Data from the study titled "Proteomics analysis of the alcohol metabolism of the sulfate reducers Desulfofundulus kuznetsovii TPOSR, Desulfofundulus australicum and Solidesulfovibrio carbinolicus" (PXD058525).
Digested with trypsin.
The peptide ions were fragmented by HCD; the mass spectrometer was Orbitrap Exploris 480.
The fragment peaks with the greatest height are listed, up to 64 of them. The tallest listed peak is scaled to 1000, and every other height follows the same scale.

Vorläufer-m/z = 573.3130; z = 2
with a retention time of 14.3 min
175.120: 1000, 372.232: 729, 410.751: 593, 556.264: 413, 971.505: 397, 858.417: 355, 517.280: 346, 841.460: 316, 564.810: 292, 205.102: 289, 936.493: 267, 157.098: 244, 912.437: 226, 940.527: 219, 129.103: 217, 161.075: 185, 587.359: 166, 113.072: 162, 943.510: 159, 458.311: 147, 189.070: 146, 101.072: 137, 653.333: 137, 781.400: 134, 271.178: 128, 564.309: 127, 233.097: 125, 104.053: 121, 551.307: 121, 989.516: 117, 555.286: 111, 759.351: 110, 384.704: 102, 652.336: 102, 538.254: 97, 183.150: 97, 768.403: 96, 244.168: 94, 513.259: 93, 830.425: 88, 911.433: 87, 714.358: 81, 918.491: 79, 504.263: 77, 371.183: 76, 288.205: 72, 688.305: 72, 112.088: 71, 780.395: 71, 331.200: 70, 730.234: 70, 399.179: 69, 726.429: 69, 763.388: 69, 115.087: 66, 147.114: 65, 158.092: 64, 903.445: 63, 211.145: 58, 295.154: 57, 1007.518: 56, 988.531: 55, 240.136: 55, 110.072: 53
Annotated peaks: 175.120: y1, 288.205: y2, 458.311: y4, 587.359: y5, 372.232: y6(2+), 189.070: b2, 759.351: b7, 858.417: b8, 971.505: b9, 158.092: y1-17, 271.178: y2-17, 726.429: y6-17, 841.460: y7-17, 940.527: y8-17, 161.075: a2, 830.425: a8, 943.510: a9, 564.309: precursor-18(2+), 104.053: imm M, 112.088: imm R-17
Proposed sequence: GMVDREAVLR (prob. 99%)
Mods: none; Molecular formula: C47H84N16O15S; Calculated mass: 1144.6023 Da; Error: +8.0 ppm; Intensity explained: 44%; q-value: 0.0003; Order not shown by the fragments: G1-M2, V3-D4
Probable second peptide in the scan: TMMQASYSPK [z=2] - 147.114: y1, 233.097: b2, 244.168: y2, 331.200: y3, 652.336: y6, 780.395: y7, 911.433: y8